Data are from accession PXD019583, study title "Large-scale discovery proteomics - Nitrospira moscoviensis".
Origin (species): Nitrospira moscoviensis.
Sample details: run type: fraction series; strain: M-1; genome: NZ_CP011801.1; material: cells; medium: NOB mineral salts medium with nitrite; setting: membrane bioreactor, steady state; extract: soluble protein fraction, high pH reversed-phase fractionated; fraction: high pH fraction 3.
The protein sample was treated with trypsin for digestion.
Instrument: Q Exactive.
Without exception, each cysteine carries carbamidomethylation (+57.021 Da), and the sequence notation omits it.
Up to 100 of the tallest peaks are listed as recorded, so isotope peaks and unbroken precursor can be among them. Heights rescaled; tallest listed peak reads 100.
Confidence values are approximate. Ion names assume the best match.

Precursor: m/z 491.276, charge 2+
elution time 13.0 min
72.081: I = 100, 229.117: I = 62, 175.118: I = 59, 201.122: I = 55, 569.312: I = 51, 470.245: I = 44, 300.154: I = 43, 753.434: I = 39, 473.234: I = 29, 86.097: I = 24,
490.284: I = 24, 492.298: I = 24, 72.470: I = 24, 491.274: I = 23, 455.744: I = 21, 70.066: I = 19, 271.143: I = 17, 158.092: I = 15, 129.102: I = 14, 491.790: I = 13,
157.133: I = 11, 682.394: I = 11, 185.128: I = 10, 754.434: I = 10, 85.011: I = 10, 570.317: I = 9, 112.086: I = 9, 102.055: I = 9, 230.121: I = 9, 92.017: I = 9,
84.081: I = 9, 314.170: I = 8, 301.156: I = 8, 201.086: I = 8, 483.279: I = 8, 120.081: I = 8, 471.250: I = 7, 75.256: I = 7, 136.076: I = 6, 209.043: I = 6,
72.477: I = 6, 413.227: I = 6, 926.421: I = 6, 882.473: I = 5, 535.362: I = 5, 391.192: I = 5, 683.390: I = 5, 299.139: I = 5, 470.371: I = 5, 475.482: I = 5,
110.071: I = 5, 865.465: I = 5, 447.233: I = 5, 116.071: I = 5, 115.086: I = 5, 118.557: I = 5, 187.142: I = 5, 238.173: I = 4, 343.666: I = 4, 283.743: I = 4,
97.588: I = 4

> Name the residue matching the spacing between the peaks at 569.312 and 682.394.
The separation is 113.082, consistent with leucine or isoleucine (L/I) at residue mass 113.084.

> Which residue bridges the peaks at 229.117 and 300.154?
A residue mass of 71.037, that of alanine (A), matches the observed gap of 71.037.

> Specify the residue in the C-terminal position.
R, that is, arginine.

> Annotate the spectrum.
72.081 (immonium V), 229.117 (b2), 175.118 (y1), 201.122 (a2), 569.312 (y5), 470.245 (y4), 300.154 (b3), 753.434 (y7), 86.097 (immonium L/I), 491.274 (p^2), 158.092 (y1-17), 157.133 (internal AL-28), 682.394 (y6), 185.128 (internal AL), 754.434 (y7+i), 570.317 (y5+i), 112.086 (immonium R-17), 102.055 (immonium E), 230.121 (b2+i), 314.170 (internal EAL), 301.156 (b3+i), 201.086 (internal EA), 471.250 (y4+i), 413.227 (y3), 882.473 (y8), 110.071 (immonium H)

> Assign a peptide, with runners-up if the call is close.
VEALVGTHR [confident]

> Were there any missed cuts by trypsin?
No.

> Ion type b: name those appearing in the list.
b2 and b3.

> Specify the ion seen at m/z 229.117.
You are looking at b2 at m/z 229.117, which corresponds to the first 2 residues (VE), charge 1+.